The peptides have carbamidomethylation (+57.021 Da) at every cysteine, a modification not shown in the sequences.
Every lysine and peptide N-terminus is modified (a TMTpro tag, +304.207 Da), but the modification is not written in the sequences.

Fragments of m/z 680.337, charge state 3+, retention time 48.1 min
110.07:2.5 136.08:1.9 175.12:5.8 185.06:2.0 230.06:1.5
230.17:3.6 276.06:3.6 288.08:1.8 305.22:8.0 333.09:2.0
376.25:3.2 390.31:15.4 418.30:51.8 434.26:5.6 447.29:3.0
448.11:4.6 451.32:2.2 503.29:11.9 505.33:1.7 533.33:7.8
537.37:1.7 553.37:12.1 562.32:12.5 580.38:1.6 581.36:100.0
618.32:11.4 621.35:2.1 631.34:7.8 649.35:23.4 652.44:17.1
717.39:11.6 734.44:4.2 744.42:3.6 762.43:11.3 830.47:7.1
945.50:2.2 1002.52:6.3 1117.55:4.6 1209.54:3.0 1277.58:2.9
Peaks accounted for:
y1	175.12
y4	503.29
y5	618.32
y6	717.39
y7	830.47
y8	945.50
y9	1002.52
y10	1117.55
y11	1277.58
b1	376.25
b2	447.29
b3	562.32
b4	649.35
b5	762.43
b9	1209.54
b4-18	631.34
b5-18	744.42
a4	621.35
a5	734.44
int DGD	288.08
int CDG	333.09
int CDGD	448.11
tag ion	305.22
Hits: {"AADSICDGDLVDSQIR": "99%"}
Mods: only the fixed ones; Matched intensity: 40%; From protein: Replication factor C subunit 1 (RFC1, P35251); Residues: 911-926

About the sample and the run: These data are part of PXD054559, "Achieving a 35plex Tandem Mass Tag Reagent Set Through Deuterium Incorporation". Sample organism: Homo sapiens. Recorded for this sample: material: cells. enzyme=trypsin. The technique used to fragment the peptides was HCD.